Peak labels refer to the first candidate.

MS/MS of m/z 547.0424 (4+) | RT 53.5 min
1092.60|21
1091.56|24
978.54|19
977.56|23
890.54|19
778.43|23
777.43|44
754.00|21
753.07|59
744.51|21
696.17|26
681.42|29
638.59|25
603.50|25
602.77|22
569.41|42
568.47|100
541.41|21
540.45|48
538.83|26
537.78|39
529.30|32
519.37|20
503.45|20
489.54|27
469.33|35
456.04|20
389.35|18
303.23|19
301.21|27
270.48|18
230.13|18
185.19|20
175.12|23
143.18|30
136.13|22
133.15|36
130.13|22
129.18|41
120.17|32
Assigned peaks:
175.12  y1
303.23  y2
503.45  y4
777.43  y6
890.54  y7
977.56  y8
489.54  y8^2
1091.56  y9
602.77  y10^2
638.59  y11^2
753.07  y13^2
469.33  b4
568.47  b5
681.42  b6
456.04  b8^2
389.35  y6^2 or b7-H2O^2
569.41  b5 13C
778.43  y6 13C
1092.60  y9 13C
Peptide: VRVNVLNDALNSIC(cam)NAEKR [0.99]
PTMs: carbamidomethylation on C14 | Elemental formula: C90H157N31O30S | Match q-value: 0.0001 | Protein's organism: Exaiptasia diaphana | Residues whose order the peaks leave open: V1-N4, N7-D8, C14-N15, A16-E17

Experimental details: The sample was taken from Exaiptasia diaphana. Sample conditions: material: host tissue fraction (symbionts removed). Proteins were proteolysed with trypsin. Mass spectrometer: Orbitrap Fusion Lumos. Fragmentation method: HCD. The fragment scans are low resolution (about ±0.5 m/z).